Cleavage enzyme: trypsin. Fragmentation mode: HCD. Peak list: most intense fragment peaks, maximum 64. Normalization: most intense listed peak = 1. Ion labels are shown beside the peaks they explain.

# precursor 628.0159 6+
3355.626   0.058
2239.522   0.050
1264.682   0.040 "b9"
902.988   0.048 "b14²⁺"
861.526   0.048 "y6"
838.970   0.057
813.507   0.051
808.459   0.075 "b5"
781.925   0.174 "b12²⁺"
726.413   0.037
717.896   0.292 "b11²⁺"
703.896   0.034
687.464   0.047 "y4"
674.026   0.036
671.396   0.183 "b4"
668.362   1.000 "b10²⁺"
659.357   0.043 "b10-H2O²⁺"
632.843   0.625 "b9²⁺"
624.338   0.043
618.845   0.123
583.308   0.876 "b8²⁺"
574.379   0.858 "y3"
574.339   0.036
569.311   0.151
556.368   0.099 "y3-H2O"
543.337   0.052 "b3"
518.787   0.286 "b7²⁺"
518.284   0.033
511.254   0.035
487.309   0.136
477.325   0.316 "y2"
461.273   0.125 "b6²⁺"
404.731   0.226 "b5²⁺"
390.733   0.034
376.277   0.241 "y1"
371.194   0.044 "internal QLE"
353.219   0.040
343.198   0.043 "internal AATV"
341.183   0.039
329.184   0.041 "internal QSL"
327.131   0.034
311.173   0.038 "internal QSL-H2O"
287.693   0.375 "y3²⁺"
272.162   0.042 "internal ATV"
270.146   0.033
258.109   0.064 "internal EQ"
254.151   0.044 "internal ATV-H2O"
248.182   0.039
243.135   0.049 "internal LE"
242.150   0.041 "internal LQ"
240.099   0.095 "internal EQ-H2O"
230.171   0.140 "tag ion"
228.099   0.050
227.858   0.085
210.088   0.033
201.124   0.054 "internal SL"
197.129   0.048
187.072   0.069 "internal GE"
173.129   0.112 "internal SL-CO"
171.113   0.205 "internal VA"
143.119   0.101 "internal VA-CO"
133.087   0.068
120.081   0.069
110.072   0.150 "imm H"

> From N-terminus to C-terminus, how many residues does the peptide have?
The peptide is 32 residues long.

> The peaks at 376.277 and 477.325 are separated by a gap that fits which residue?
Peak-to-peak difference 101.048; matches threonine (T), residue mass 101.048.

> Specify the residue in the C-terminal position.
K = lysine.

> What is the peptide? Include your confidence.
(tmt)-EALQHLDEVAVQLEQSLGEAATVAVASSLPTK(tmt)
Est. probability: 99%

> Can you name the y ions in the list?
y1, y2, y3, y4 and y6.

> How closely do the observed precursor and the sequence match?
Theoretical m/z = 628.0149, thus error = +1.6 ppm.

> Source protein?
Putative OPA3-like protein CG13603 (CG13601, Q9VCG3), residues 220 to 251 (shared; other genes: 1).